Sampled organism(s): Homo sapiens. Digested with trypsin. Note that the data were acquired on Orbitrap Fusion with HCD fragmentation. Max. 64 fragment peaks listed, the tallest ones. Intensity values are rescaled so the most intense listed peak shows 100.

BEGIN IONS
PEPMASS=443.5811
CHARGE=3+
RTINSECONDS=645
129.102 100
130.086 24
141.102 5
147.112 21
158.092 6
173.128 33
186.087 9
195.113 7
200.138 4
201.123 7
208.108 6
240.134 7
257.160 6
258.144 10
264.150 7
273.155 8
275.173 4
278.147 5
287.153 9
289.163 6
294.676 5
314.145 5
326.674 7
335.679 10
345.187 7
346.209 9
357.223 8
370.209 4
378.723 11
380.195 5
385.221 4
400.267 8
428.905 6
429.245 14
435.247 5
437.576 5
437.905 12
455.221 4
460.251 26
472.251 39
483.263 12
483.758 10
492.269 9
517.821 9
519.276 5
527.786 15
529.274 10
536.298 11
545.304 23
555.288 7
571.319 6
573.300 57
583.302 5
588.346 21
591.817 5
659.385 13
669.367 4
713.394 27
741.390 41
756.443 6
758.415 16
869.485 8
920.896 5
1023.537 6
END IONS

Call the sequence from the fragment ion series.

Converting the precursor at m/z 443.5811 (3+) to neutral mass gives 1327.721 Da.

y series from the C-terminal end, starting value H2O + H+ (19.018):
y1 147.112: +128.094 = K
y2 275.173: +128.061 = Q
y3 346.209: +71.036 = A
y4 460.251: +114.042 = N
y5 588.346: +128.095 = K
y6 659.385: +71.039 = A
y7 756.443: +97.058 = P
Delta (MH+ - last y): 572.29 = a gap (residues unknown)

Beginning at a proton (1.007), read the b ions from the N-terminus:
b2 201.123: +200.116 = possibly L/I + S, or T + V
b3 357.223: +156.100 = R
b4 472.251: +115.028 = D
b5 573.300: +101.049 = T
b7 741.390: +168.090 = possibly A + P
b8 869.485: +128.095 = K

Putting the steps together: (200.116 Da)RDTPAKNAQK. This is not a full sequence.

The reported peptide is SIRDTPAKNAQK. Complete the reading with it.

200.116: SI, 200.116 by calculation
Its calculated mass is 1327.721 Da, and the precursor gives 1327.721.

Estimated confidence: 99%
Annotated peaks: 129.102 is y1-H2O, 130.086 is y1-NH3, 147.112 is y1, 158.092 is int. NA-CO, 173.128 is a2, 186.087 is int. NA, 200.138 is int. AK, 201.123 is b2, 257.160 is y2-H2O, 258.144 is y2-NH3, 275.173 is y2, 278.147 is b5-H2O 2+, 287.153 is b5 2+, 294.676 is y5 2+, 314.145 is int. NAQ, 326.674 is b6-H2O 2+, 335.679 is b6 2+, 346.209 is y3, 357.223 is b3, 370.209 is y7-NH3 2+, 378.723 is y7 2+, 385.221 is int. IRD, 429.245 is y8 2+, 435.247 is b8 2+, 437.576 is p-H2O 3+, 437.905 is p-NH3 3+, 455.221 is b4-NH3, 460.251 is y4, 472.251 is b4, 483.263 is b9-H2O 2+, 483.758 is b9-NH3 2+, 492.269 is b9 2+, 519.276 is b10-NH3 2+, 527.786 is b10 2+, 545.304 is a5, 555.288 is b5-H2O, 571.319 is y5-NH3, 573.300 is b5, 583.302 is b11-NH3 2+, 588.346 is y5, 591.817 is b11 2+, 659.385 is y6, 713.394 is a7, 741.390 is b7, 756.443 is y7, 869.485 is b8